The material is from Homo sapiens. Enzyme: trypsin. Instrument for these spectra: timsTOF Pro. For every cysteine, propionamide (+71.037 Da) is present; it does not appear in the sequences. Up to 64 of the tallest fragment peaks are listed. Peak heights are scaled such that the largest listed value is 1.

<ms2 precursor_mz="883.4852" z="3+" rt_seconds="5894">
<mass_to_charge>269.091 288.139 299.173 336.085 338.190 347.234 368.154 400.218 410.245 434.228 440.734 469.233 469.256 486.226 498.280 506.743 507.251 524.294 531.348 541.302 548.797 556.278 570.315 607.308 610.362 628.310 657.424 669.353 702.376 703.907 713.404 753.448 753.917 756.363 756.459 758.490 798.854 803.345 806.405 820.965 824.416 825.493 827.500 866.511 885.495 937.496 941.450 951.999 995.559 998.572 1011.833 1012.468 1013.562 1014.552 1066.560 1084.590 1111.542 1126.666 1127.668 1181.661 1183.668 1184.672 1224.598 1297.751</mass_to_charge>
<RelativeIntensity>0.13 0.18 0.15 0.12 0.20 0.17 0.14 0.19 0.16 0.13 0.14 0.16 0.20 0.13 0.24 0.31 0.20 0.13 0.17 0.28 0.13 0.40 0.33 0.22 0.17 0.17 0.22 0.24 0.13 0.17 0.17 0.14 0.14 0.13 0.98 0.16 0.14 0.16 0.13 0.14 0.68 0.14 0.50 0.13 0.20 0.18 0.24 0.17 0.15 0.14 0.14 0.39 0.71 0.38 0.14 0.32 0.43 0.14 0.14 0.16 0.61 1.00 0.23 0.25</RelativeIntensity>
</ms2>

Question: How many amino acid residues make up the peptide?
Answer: Residue count: 25.

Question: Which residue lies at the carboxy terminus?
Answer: K = lysine.

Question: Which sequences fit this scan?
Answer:
#1 CLPLEEGQAVLQLGIEGAPQALSIK (99%)

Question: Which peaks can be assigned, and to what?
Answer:
  288.139 b2
  299.173 int. QAV
  347.234 y3
  400.218 int. QALS
  469.233 int. PLEE
  498.280 b4
  531.348 y5
  703.907 y14-H2O++
  756.363 b6
  756.459 y7
  827.500 y8
  866.511 y9-H2O
  941.450 b8
  995.559 y10-H2O
  1012.468 b9
  1013.562 y10
  1111.542 b10
  1126.666 y11
  1127.668 y11 iso1
  1183.668 y12

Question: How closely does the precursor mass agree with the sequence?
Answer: We calculate m/z 883.4824, so the error is +3.1 ppm.

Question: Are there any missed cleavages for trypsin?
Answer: No missed cleavages.